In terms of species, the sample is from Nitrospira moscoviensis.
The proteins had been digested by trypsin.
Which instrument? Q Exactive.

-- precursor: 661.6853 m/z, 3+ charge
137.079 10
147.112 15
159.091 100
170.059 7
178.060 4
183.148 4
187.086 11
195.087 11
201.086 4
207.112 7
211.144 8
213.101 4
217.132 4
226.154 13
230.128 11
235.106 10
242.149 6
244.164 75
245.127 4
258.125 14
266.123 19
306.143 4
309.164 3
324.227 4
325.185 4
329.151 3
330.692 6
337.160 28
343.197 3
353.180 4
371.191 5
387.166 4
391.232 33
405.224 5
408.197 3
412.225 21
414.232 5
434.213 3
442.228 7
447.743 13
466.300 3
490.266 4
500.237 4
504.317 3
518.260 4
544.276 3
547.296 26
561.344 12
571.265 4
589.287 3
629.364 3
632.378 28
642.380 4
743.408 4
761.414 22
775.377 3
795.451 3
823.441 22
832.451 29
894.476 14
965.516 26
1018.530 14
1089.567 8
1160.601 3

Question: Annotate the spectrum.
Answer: 147.11 (y_1 +K); 244.16 (y_2 +P); 391.23 (y_3 +F); 504.32 (y_4 +L); 632.38 (y_6 +AG); 761.41 (y_7 +E); 832.45 (y_8 +A); 1018.53 (y_9 +W); 1089.57 (y_10 +A); 1160.60 (y_11 +A); 195.09 (b_2 +GH); 266.12 (b_3 +A); 337.16 (b_4 +A); 434.21 (b_5 +P); 547.30 (b_6 +L); 330.69 (b_7++ +L); 823.44 (b_8 +Y); 412.23 (b_8++); 894.48 (b_9 +A); 447.74 (b_9++); 965.52 (b_10 +A); 226.15 (y_2-H2O); 743.41 (y_7-H2O); 309.16 (a_4); 795.45 (a_8); 183.15 (PL-CO internal); 201.09 (AE internal); 207.11 (YA-CO internal); 211.14 (PL internal); 217.13 (FP-CO internal); 230.13 (AW-CO internal); 235.11 (YA internal); 242.15 (AGL internal); 245.13 (FP internal); 258.13 (AW internal); 306.14 (YAA internal); 324.23 (PLL internal); 371.19 (EAGL internal); 387.17 (WAE internal); 629.36 (PLLYAA internal); 159.09 (immonium W)

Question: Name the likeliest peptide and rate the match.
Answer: GHAAPLLYAAWAEAGLFPK
Match confidence: 0.99

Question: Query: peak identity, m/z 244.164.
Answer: Identity of m/z 244.164: y_2 - the last 2 residues (PK), charge 1+.